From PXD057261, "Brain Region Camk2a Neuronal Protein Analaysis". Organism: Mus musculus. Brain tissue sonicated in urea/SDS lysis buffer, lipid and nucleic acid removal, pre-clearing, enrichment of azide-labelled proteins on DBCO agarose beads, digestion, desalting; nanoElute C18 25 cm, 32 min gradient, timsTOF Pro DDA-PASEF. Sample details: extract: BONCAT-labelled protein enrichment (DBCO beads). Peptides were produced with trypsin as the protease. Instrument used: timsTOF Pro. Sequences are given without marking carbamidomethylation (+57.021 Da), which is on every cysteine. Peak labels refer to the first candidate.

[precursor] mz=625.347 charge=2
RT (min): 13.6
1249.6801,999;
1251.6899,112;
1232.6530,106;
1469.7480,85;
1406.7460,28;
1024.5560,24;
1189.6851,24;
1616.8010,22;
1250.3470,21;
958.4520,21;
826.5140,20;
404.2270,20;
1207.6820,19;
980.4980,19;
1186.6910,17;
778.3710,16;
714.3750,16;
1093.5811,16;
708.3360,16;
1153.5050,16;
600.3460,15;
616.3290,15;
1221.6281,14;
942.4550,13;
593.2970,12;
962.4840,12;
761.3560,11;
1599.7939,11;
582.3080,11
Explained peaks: 593.2970: b4; 616.3290: prec-H2O(2+); 778.3710: b6; 962.4840: b8; 980.4980: y8; 1093.5811: y9; 1249.6801: prec
ID: RIYCNALALR, 90%
Monoisotopic mass: 1248.6761 Da
Protein: DIS3-like exonuclease 2 (Dis3l2, Q8CI75)
Location: 792-801
Species: Mus musculus